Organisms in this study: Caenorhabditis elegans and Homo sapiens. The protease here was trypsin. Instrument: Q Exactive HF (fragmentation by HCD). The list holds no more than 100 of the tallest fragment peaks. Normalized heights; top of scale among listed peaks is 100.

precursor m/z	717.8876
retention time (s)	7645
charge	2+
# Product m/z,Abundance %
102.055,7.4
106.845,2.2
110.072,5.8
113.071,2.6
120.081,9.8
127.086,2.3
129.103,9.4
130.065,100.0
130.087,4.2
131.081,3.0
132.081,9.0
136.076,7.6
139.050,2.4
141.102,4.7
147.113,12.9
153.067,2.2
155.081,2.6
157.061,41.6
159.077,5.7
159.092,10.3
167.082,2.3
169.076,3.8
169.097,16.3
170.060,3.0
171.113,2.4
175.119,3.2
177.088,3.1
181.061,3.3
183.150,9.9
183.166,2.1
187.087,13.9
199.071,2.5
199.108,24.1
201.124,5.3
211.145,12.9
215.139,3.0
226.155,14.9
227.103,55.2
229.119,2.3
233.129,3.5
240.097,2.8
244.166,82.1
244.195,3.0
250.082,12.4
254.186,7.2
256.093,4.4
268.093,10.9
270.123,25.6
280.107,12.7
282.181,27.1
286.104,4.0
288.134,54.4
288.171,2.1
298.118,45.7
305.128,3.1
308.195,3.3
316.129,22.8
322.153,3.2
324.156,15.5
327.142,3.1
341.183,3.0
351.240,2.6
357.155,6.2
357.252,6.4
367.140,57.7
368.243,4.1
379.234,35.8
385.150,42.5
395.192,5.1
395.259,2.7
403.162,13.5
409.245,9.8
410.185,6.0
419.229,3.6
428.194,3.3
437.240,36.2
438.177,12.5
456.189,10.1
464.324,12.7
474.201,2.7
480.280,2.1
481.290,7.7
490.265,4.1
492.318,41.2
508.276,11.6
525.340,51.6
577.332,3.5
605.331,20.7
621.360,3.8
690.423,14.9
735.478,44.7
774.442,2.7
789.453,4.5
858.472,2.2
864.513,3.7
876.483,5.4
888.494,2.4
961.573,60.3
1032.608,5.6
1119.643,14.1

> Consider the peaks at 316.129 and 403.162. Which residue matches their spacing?
The gap comes to 87.033. The residue that fits is serine (S), residue mass 87.032.

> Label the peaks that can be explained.
147.11 = y(1) +K; 244.17 = y(2) +P; 357.25 = y(3) +I; 525.34 = y(5) +PA; 735.48 = y(7) +PL; 368.24 = y(7)^2; 864.51 = y(8) +E; 961.57 = y(9) +P; 481.29 = y(9)^2; 1032.61 = y(10) +A; 1119.64 = y(11) +S; 316.13 = b(2) +EW; 403.16 = b(3) +S; 474.20 = b(4) +A; 129.10 = y(1)-H2O; 130.09 = y(1)-NH3; 226.16 = y(2)-H2O; 298.12 = b(2)-H2O; 385.15 = b(3)-H2O; 456.19 = b(4)-H2O; 102.06 = a(1); 288.13 = a(2); 282.18 = int. LPA; 308.20 = int. PLP; 324.16 = int. PEP; 379.23 = int. PLPA; 395.19 = int. APEP; 437.24 = int. PEPL; 492.32 = int. PLPAI; 605.33 = int. PEPLPA; 159.09 = imm(W)

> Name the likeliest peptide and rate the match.
* EWSAPEPLPAIPK - 99%

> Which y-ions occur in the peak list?
y1, y2, y3, y5, y7, y8, y9, y10 and y11.

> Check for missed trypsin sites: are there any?
No, none.

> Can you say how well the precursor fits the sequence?
The m/z should be 717.8850 in theory, so the error is +3.6 ppm.

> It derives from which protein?
ATP synthase F(0) complex subunit B2, mitochondrial (asb-2, Q19126, Caenorhabditis elegans), residues 70 to 82.